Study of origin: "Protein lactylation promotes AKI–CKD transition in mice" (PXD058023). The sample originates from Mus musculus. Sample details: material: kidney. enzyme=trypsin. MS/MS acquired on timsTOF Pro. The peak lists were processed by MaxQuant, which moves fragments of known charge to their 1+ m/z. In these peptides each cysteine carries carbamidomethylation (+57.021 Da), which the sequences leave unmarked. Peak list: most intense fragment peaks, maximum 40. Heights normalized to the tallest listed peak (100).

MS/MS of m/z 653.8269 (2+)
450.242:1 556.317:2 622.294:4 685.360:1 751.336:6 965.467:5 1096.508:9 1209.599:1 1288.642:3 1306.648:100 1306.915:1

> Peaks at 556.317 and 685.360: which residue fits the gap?
The spacing of 129.043 matches glutamate (E), whose residue mass is 129.043.

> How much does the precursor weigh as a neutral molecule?
1305.639 Da, from (m/z − 1.00728) × 2.

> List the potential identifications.
PLMK(hib)EGDFQR
Reliability: 90%

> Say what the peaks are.
y3+	450.242
b4+	556.317
y5+	622.294
b5+	685.360
y6+	751.336
y7+	965.467
y8+	1096.508
y9+	1209.599
precursor+	1306.648

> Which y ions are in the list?
y3, y5, y6, y7, y8 and y9.

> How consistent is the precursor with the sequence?
Theoretical m/z 653.8266; mass error +0.4 ppm.

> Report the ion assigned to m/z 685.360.
The signal at m/z 685.360 is annotated b5+: the first 5 residues (PLMKE), charge 1+.

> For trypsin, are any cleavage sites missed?
There are none.